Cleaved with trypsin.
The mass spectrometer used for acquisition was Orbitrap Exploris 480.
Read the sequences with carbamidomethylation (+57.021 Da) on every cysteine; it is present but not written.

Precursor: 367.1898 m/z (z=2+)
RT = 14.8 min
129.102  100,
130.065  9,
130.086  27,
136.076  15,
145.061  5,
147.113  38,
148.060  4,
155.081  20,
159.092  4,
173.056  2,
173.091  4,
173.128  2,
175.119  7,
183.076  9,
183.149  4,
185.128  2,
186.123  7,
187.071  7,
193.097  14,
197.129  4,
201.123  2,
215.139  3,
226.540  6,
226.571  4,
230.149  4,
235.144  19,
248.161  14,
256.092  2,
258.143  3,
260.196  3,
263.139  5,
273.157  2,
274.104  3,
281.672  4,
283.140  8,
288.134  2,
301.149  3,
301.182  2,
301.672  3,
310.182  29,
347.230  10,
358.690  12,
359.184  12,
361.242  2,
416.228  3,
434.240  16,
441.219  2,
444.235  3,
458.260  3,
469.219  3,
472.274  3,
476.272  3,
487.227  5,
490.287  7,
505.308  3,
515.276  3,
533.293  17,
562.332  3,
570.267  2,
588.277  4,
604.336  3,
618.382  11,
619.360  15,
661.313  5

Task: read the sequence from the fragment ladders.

A precursor at m/z 367.1898 with charge 2+ means a neutral mass of 732.365 Da.

y series, read from the C-terminus, beginning at water plus a proton (19.018):
y1 147.113: +128.095 = K
y2 260.196: +113.083 = L/I
y3 347.230: +87.034 = S
y4 476.272: +129.042 = E
y5 533.293: +57.021 = G
y6 604.336: +71.043 = A
Gap between the last y ion and the whole peptide (MH+): 129.04 = E

It matches EAGESLK, which is 732.365 Da by calculation. The ladders do not distinguish L from I.

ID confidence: 99%
Peak identities: 129.102 -> y1-H2O, 130.086 -> y1-NH3, 147.113 -> y1, 173.091 -> a2, 183.076 -> b2-H2O, 256.092 -> int GES-H2O, 258.143 -> y5-H2O 2+, 260.196 -> y2, 274.104 -> int GES, 347.230 -> y3, 458.260 -> y4-H2O, 476.272 -> y4, 533.293 -> y5, 604.336 -> y6